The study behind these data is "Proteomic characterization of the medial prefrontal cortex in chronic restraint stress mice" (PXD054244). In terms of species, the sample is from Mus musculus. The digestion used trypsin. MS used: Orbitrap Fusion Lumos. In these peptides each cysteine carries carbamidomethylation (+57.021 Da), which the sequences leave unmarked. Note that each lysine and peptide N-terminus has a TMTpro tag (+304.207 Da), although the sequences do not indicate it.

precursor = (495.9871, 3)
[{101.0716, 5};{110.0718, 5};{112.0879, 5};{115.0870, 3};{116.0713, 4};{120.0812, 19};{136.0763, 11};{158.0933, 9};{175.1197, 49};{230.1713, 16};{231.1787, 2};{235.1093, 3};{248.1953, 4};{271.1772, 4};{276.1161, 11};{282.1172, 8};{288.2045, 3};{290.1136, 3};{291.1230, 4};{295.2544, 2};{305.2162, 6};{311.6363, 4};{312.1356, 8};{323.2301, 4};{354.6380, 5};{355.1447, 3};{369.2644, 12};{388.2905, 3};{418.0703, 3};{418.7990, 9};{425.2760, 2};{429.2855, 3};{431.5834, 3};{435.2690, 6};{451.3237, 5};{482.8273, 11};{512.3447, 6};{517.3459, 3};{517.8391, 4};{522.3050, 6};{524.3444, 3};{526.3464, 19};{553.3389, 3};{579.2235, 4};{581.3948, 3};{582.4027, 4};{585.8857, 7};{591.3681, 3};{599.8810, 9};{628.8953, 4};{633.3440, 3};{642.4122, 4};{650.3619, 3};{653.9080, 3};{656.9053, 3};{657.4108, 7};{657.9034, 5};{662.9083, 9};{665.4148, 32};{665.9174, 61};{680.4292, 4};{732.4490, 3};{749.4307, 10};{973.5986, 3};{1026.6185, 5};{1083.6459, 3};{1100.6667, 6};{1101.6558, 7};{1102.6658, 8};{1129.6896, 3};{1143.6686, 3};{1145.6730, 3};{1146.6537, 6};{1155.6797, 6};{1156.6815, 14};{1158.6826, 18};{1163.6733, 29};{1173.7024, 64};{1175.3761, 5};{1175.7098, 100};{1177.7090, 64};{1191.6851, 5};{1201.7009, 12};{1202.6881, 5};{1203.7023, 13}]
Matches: {"KVQSFLR": 0.99}
Mods: only the fixed ones
Error: +4.7 ppm
Matched intensity: 22%
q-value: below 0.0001
Protein: Ras-specific guanine nucleotide-releasing factor 1 (Rasgrf1, P27671)
Protein positions: 212-218
Species: Mus musculus
Order not shown by the fragments: none
Peak identities: 101.0716 is Imm-Q, 112.0879 is Imm-R-NH3, 120.0812 is Imm-F, 158.0933 is y1-NH3, 175.1197 is y1, 271.1772 is y2-NH3, 288.2045 is y2, 305.2162 is cleaved tag, 369.2644 is b1^2, 418.7990 is b2^2, 435.2690 is y3, 482.8273 is b3^2, 517.3459 is b4-H2O^2, 522.3050 is y4, 526.3464 is b4^2, 591.3681 is b5-NH3^2, 599.8810 is b5^2, 633.3440 is y5-NH3, 650.3619 is y5, 749.4307 is y6